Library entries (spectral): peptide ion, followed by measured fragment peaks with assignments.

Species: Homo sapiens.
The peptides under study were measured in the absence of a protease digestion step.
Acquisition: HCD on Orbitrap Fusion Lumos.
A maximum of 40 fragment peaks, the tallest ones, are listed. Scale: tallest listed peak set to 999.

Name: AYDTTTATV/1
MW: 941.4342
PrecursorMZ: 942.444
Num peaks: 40
127.087 364
129.102 461
136.076 816 imm. Y
155.082 499
171.076 403
173.092 474
185.092 755
207.113 893 a_2
217.082 627
219.134 322 y_2
226.118 349
235.108 673 b_2
256.129 708 internal TTA-18
268.129 427
274.140 369 internal TTA
279.098 462
282.109 498
286.139 507
300.118 494
350.134 999 b_3
357.176 561
362.134 611 internal YDT-18
373.207 379 y_4-18
380.145 538 internal YDT
383.157 438
406.160 315
407.229 371
433.172 549 b_4-18
451.182 871 b_4
454.194 454
472.203 473
504.282 365
516.209 421
522.221 311
534.219 679 b_5-18
590.246 302
599.245 447
617.256 584
635.267 526 b_6-18
688.296 390
Confidence in the match: confident, 98%

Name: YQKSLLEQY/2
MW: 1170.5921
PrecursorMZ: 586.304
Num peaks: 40
120.081 158
129.102 315
136.076 999 imm. Y
165.055 247
166.086 112
173.128 99 internal SL-28
178.218 98
181.097 194
182.081 548 y_1
183.113 110 internal SL-18
187.108 179
201.124 419 internal SL
229.118 162
240.098 117 internal EQ-18
240.134 88
247.108 95
258.108 84 internal EQ
275.103 175 b_2-17
292.129 681 b_2
293.114 392 y_2-17
295.165 103
310.140 126 y_2
426.677 106
478.723 180
568.408 89
571.348 109
620.341 92 b_5
649.319 120
699.402 96
733.424 143 b_6
762.403 90
845.441 91 b_7-17
859.420 176
862.467 237 b_7
863.458 178 y_7-17
877.432 106
880.477 268 y_7
943.477 96
956.440 92
990.526 107 b_8
Confidence in the match: confident, 99%

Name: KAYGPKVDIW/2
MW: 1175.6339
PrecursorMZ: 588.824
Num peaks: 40
110.071 145
120.081 452
129.102 999
136.062 293
136.076 440 imm. Y
152.057 202
159.091 133 imm. W
166.086 168
173.128 144
188.071 737
200.139 162 b_2
201.124 257
205.097 534 y_1
219.134 248
229.118 183
229.154 351
265.118 128
318.181 141 y_2
346.150 152
430.237 351 b_8^2
472.781 396
486.780 290 b_9^2
492.794 131
506.794 196
580.312 168 prec-17^2
610.356 210
645.371 126 b_6
660.328 149
773.417 237
814.447 171 y_7
857.414 163
859.467 571 b_8
863.403 133
883.442 258
940.451 234
944.556 125 a_9
948.568 269
972.552 661 b_9
977.508 257 y_8
1048.542 279 y_9
Confidence in the match: confident, 99%

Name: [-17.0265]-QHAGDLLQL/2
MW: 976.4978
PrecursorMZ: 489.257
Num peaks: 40
114.091 30 y_1-18
120.081 99
129.054 37
132.102 222 y_1
133.086 33
136.075 32
147.066 27
161.023 26
163.039 107
166.086 45
178.220 55
197.128 73
199.180 40 internal LL-28
202.107 34
210.149 34
216.123 26
227.175 47 internal LL
242.137 26
242.150 277 y_2-18
243.134 213 y_2-17
249.098 106 b_2
260.160 72 y_2
320.135 71 b_3
337.213 26
353.138 31
355.223 29
377.157 49 b_4
400.985 28
415.069 27
418.995 48
471.126 83
492.184 999 b_5
577.273 297 a_6
605.268 950 b_6
690.356 55 a_7
718.353 198 b_7
734.384 35
735.378 49
752.392 30
846.413 77 b_8
Confidence in the match: confident, 99%

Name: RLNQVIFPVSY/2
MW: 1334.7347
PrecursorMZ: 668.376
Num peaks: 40
120.081 202 imm. F
129.102 48
133.065 51
136.076 153 imm. Y
165.055 43
169.134 249 internal PV-28
178.219 48
182.081 265 y_1
187.108 48 internal VS
197.129 204 internal PV
223.108 55
245.128 66 internal FP
269.113 376 y_2
284.160 177 internal PVS
337.213 58
354.240 116
362.727 75 b_6^2
369.286 54
374.057 43
395.254 50
413.265 123
436.262 53 b_7^2
465.234 202 y_4
467.322 92
482.371 58
541.395 119
576.414 47
611.363 149 b_5
612.302 62 y_5
639.435 217
650.451 50
696.455 114 a_6
724.448 516 b_6
843.522 322 a_7
871.515 999 b_7
980.424 58
1039.641 331 a_9
1067.637 412 b_9
1093.508 49
1154.668 84 b_10
Confidence in the match: confident, 99%